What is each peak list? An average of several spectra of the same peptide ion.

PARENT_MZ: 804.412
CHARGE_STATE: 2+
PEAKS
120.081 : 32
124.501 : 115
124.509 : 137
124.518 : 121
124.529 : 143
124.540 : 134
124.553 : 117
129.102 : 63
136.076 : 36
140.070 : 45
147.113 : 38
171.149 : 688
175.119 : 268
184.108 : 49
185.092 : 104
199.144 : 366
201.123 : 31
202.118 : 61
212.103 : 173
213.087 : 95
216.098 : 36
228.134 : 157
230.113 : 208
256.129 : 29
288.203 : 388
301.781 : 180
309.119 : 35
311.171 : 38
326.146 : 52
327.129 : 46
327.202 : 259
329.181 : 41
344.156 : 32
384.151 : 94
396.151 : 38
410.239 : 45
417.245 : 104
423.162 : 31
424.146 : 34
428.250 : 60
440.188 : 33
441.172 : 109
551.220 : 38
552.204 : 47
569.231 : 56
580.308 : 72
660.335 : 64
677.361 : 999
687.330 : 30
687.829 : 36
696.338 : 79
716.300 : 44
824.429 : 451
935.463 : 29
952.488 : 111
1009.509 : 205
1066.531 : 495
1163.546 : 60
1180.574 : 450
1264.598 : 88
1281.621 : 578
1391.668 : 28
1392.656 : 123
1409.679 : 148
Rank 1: VVQTNGGQFPYELR
Certainty: 0.99
Modified residues: none
Calculated monoisotopic mass: 1606.8104 Da
Bond coverage: 12 of 13
Protein match: Tol-Pal system protein TolB (tolB, P0A855)
Residues: 170-183
Peak labels:
* 120.081 = imm. F
* 136.076 = imm. Y
* 171.149 = a2
* 175.119 = y1
* 199.144 = b2
* 202.118 = int. QT-CO
* 212.103 = int. QT-H2O
* 216.098 = int. TN
* 228.134 = int. VQ
* 230.113 = int. QT
* 288.203 = y2
* 311.171 = int. VQT-H2O
* 326.146 = int. QTN-H2O
* 327.202 = b3
* 329.181 = int. VQT
* 344.156 = int. QTN
* 410.239 = b4-H2O
* 417.245 = y3
* 428.250 = b4
* 580.308 = y4
* 660.335 = y5-NH3
* 677.361 = y5
* 696.338 = y12-H2O^2
* 824.429 = y6
* 935.463 = y7-NH3
* 952.488 = y7
* 1009.509 = y8
* 1066.531 = y9
* 1163.546 = y10-NH3
* 1180.574 = y10
* 1264.598 = y11-NH3
* 1281.621 = y11
* 1391.668 = y12-H2O
* 1392.656 = y12-NH3
* 1409.679 = y12

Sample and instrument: The sample derives from Escherichia coli. Fragmentation was carried out by HCD.